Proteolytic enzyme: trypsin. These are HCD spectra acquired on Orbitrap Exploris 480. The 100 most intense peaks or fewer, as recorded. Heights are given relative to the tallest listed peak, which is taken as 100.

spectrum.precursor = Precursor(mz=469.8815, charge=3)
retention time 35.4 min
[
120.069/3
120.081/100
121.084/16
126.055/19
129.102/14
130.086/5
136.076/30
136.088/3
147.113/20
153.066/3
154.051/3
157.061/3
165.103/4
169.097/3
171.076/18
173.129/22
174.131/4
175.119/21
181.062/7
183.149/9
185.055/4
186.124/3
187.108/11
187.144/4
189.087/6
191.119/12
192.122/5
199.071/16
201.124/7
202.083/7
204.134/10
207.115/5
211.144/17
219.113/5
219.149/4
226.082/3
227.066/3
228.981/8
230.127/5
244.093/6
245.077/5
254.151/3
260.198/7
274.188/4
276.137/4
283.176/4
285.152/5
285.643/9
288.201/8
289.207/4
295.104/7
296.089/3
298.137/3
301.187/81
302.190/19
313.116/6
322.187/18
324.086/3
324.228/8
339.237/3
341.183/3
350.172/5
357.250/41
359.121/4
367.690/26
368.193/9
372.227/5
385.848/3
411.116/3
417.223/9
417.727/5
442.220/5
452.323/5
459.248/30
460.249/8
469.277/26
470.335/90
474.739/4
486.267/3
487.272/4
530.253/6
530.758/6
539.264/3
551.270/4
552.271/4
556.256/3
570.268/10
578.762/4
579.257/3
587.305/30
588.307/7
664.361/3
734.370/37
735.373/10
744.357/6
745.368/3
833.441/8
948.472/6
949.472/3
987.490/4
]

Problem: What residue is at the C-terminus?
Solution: That is arginine (R).

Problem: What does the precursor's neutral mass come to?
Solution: 1406.623 Da, where the mass equals 3 times (m/z − 1.00728).

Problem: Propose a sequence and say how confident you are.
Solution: ESNEDVFQHFR
Confidence: 0.99

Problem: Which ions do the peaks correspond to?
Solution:
  175.119 y1 +R
  322.187 y2 +F
  459.248 y3 +H
  230.127 y3++
  587.305 y4 +Q
  734.370 y5 +F
  367.690 y5++
  833.441 y6 +V
  417.223 y6++
  948.472 y7 +D
  474.739 y7++
  539.264 y8++ +E
  442.220 y3-NH3
  285.643 y4-NH3++
  530.253 y8-H2O++
  199.071 b2-H2O
  313.116 b3-H2O
  189.087 a2
  359.121 int NED
  120.081 imm F
  121.084 imm F 13C
  368.193 y5++ 13C
  417.727 y6++ 13C
  460.249 y3 13C
  530.758 y8-H2O++ 13C
  588.307 y4 13C
  735.373 y5 13C
  949.472 y7 13C